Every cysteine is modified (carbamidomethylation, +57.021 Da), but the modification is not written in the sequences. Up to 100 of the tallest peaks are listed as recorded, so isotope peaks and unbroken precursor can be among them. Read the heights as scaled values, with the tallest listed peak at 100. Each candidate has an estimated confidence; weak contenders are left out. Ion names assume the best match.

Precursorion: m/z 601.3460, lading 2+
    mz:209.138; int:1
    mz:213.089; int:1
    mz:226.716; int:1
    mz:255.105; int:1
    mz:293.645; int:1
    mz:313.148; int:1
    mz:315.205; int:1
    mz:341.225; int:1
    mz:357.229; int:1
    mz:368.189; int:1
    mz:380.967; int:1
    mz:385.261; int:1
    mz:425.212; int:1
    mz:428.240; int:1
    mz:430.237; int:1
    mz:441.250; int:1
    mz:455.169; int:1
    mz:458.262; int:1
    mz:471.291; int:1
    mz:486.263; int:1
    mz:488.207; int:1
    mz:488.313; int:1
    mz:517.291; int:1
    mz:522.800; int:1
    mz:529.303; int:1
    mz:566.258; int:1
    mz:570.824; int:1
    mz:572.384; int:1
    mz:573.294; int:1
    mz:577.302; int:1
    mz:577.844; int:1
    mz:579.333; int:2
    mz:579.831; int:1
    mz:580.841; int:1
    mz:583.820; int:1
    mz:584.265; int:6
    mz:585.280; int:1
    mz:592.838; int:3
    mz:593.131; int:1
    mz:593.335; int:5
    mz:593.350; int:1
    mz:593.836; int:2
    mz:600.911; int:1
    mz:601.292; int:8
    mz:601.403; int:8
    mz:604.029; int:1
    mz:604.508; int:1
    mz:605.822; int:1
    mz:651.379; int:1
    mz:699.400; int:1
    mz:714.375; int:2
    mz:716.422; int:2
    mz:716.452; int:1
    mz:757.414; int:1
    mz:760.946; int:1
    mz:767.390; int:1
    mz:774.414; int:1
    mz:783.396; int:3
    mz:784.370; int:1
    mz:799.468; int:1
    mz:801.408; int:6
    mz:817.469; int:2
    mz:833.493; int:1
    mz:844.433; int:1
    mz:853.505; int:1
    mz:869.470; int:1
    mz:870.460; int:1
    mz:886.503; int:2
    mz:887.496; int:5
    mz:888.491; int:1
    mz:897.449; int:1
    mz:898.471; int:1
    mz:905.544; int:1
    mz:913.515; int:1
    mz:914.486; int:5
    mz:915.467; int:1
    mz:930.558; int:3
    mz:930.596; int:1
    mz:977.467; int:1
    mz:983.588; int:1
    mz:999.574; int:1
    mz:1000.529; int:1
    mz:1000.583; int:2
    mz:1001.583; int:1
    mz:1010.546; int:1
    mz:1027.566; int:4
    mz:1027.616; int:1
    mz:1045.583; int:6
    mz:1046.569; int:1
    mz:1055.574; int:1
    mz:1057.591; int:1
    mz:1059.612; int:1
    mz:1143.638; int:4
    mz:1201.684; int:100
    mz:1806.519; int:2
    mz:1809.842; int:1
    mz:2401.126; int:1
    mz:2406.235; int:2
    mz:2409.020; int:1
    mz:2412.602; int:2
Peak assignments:
- 1201.68: parent+
- 584.27: b5-NH3+
- 1045.58: y9+
- 801.41: b7+
- 914.49: b8+
- 1027.57: b9+
- 783.40: b7-H2O+
- 930.56: y8+
- 592.84: parent-NH3++
- 714.38: b6+
- 716.42: y6+
- 817.47: y7+
- 488.31: y4+
- 699.40: y6-NH3+
- 471.29: y4-NH3+
- 368.19: b3-NH3+
- 913.52: y8-NH3+
- 897.45: b8-NH3+
- 486.26: b4+
- 799.47: y7-H2O+
- 784.37: b7-NH3+
- 255.11: b2-NH3+
- 999.57: a9+
- 1010.55: b9-NH3+
Potential peptides:
- RDLTDISLLR (prob. 99%)
Modifications: none
Formula: C51H92N16O17
Calculated mass: 1200.6826 Da
Bond coverage: 8 of 9
From protein: Leucine-rich repeat-containing protein 23 (Lrrc23, O35125)
Specificity: one end was not made by the enzyme
Order taken from the database: D5-I6

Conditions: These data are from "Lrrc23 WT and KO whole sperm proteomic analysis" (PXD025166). The sample was taken from Mus musculus. The proteins had been digested by trypsin. Analysis was carried out on timsTOF Pro.